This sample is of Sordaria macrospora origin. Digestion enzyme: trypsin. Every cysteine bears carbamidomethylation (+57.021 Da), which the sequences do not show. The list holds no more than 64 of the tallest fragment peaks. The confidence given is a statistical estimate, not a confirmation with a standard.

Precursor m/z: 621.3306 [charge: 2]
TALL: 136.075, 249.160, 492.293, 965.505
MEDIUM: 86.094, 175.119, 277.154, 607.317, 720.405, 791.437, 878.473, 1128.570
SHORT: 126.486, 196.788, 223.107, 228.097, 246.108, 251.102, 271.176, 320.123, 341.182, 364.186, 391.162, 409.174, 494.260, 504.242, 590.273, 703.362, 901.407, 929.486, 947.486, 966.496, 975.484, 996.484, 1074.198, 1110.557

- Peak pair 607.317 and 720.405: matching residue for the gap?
  gap=113.088; residue=leucine or isoleucine (L/I); residue mass=113.084

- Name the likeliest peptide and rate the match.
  {"IYSSAIDGFLR": "confident, 99%"}

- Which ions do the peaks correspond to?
  136.075: imm Y
175.119: y1
223.107: int. YS-CO
228.097: int. SSA-H2O
246.108: int. SSA
249.160: a2
251.102: int. YS
271.176: y2-NH3
277.154: b2
320.123: int. DGF
364.186: b3
409.174: int. YSSA
492.293: y4
504.242: b5-H2O
607.317: y5
720.405: y6
791.437: y7
878.473: y8
947.486: y9-H2O
965.505: y9
1110.557: y10-H2O
1128.570: y10

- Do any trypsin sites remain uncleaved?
  Zero missed sites.

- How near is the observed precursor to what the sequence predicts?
  Theoretical m/z = 621.3299, thus error = +1.2 ppm.